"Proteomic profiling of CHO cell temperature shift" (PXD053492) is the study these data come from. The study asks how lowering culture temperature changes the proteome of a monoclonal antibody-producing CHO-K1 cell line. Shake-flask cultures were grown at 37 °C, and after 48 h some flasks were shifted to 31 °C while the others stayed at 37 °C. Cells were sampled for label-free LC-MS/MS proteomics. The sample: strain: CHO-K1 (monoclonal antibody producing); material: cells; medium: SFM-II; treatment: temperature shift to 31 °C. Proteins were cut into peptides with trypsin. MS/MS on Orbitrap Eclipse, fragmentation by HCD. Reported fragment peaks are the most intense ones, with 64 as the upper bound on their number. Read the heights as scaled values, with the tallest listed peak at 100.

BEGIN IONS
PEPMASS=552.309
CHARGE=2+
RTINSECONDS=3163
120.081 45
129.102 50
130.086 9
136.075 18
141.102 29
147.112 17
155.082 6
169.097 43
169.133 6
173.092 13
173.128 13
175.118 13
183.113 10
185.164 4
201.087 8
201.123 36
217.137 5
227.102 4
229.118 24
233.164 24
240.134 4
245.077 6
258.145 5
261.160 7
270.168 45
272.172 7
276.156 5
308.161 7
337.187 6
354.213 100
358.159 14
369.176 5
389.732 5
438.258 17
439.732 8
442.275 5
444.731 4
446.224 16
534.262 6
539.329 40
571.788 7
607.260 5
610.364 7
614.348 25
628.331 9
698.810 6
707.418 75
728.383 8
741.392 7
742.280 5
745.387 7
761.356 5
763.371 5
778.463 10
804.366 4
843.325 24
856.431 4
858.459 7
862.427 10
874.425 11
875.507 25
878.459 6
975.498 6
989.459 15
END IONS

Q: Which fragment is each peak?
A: y1 (175.118); y4 (442.275); y5 (539.329); y5(2+) (270.168); y6 (610.364); y7 (707.418); y7(2+) (354.213); y8 (778.463); y8(2+) (389.732); y9 (875.507); y9(2+) (438.258); b2 (229.118); b3-18 (308.161); b8-18 (741.392); a2 (201.123); internal-PA-28 (141.102); internal-PA (169.097); internal-APA (240.134); internal-PAPA (337.187)

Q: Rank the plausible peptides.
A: EVPAPAPPAVR
Confidence in the match: 99%
Runners-up: none
Apparently also in the isolation window: IDEMPEAAVK, 2+, precursor 551.77. Ions: y1 (147.112); b3 (358.159); y6 (614.348); y7 (745.387); y9 (989.459)